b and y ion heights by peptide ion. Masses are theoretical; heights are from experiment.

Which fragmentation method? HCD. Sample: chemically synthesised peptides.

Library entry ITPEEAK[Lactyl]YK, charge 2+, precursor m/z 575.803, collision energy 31
147.113 23 y1
215.139 19 b2
310.176 6 y2
441.234 1 b4
468.737 100 y7^2
510.292 5 y3
519.261 4 y8^2
581.329 9 y4
641.314 1 b6
710.372 24 y5
839.415 21 y6
936.467 44 y7
1037.515 4 y8

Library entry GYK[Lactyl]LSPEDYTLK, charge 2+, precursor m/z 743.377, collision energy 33
147.113 11 y1
221.092 14 b2
260.197 8 y2
361.245 13 y3
421.208 100 b3
433.219 2 y7^2
524.308 16 y4
534.292 4 b4
621.324 4 b5
633.335 2 y10^2
639.335 13 y5
768.377 4 y6
847.420 6 b7
865.430 73 y7
952.462 94 y8
1065.546 65 y9
1265.662 12 y10

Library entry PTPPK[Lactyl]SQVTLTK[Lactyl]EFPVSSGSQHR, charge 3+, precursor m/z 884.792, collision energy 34
175.119 17 y1
199.108 6 b2
379.681 3 y7^2
477.741 15 y9^2
527.268 2 y4
551.275 8 y10^2
584.290 7 y5
593.329 4 b5
671.322 13 y6
680.361 4 b6
758.354 32 y7
808.420 3 b7
857.422 11 y8
907.488 9 b8
954.475 100 y9
991.528 2 b17^2
1008.536 10 b9
1101.544 25 y10
1121.620 10 b10
1222.668 5 b11
1227.635 7 y21^2
1230.586 13 y11
1430.702 5 y12
1531.750 4 y13
1551.826 2 b13

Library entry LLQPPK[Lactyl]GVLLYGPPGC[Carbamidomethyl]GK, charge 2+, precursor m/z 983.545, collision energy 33
147.113 10 y1
204.134 15 y2
227.175 31 b2
355.234 12 b3
421.186 13 y4
452.287 5 b4
672.313 100 y7
1217.635 7 y12

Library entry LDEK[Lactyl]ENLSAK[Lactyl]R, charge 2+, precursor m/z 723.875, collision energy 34
175.119 100 y1
229.118 21 b2
375.235 10 y2
446.272 7 y3
533.304 21 y4
558.277 4 b4
646.388 8 y5
760.431 19 y6
889.474 20 y7
1089.590 8 y8
1333.659 3 y10